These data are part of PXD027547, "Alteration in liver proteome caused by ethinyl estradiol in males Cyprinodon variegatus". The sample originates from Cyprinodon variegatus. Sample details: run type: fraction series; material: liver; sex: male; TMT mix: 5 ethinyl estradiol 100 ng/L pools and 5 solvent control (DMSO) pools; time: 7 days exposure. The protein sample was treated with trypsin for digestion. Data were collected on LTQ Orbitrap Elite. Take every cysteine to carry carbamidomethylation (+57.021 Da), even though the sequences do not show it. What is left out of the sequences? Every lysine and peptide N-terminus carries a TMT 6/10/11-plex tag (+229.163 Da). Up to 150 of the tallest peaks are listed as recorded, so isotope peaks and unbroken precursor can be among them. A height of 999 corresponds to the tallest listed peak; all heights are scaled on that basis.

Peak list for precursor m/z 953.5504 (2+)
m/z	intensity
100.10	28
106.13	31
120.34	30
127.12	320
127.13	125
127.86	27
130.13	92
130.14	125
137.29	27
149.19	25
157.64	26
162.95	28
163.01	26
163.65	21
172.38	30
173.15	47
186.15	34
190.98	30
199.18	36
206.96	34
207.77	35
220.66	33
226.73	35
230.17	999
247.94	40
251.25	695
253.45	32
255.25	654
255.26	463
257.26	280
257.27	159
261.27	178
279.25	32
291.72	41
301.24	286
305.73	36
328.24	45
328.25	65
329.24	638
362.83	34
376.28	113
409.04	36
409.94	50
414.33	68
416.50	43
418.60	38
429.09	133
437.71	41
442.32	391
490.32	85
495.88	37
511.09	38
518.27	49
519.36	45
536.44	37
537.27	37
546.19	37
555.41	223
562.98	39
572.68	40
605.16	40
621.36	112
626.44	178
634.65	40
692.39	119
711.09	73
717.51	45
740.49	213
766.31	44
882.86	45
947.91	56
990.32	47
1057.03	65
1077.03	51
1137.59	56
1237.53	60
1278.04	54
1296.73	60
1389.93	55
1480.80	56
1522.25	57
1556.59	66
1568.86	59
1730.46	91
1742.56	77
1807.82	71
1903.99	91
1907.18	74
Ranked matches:
1. VILANLETMAMNK	secure
Formula: C78[13C]8H150N18[15N]2O23S2; Calculated mass: 1905.0833 Da; Mass error: +1.5 ppm; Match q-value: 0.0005; Measured neutral mass: 1905.086 Da; Order taken from the database: L6-M9
Ion assignments:
376.28: y(1)
490.32: y(2)
621.36: y(3)
692.39: y(4)
329.24: b(1)
442.32: b(2)
555.41: b(3)
626.44: b(4)
740.49: b(5)
301.24: a(1)
414.33: a(2)
230.17: whole tag
127.12: reporter ion
127.13: reporter ion
130.13: reporter ion
130.14: reporter ion